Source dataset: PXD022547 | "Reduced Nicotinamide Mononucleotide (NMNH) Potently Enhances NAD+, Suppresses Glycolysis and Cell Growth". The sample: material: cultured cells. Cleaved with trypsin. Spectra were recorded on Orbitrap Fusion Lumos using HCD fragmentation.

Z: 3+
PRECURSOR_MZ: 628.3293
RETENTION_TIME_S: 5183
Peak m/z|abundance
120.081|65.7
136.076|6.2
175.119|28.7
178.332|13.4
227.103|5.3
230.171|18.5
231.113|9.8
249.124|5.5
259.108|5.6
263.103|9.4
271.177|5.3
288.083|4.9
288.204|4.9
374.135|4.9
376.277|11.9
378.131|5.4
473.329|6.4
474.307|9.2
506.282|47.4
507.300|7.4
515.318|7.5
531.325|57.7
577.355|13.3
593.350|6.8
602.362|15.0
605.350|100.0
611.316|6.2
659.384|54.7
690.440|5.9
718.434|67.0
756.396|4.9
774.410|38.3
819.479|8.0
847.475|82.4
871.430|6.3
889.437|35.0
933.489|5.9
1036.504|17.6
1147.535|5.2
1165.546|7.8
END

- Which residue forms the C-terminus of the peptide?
  Residue: arginine (R).

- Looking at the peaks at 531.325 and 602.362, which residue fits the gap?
  The spacing comes out at 71.037. That corresponds to alanine (A), residue mass 71.037.

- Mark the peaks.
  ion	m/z
immonium F	120.08
y1	175.12
intact tag	230.17
int FD	263.10
y2-NH3	271.18
int DDG	288.08
y2	288.20
int FDD	378.13
y4	474.31
b2	506.28
y5	531.33
a3	577.36
y6	602.36
b3	605.35
y7	659.38
a4	690.44
b4	718.43
y8-H2O	756.40
y8	774.41
a5	819.48
b5	847.48
y9-H2O	871.43
y9	889.44
y10	1036.50
y11-H2O	1147.54
y11	1165.55

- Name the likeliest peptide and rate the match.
  (+229.16)-FEVIEFDDGAGSVLR, probability 0.99

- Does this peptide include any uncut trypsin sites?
  No missed cleavages.

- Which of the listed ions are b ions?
  b2, b3, b4 and b5.

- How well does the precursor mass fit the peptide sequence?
  The deviation from the calculated m/z of 628.3298 is -0.8 ppm.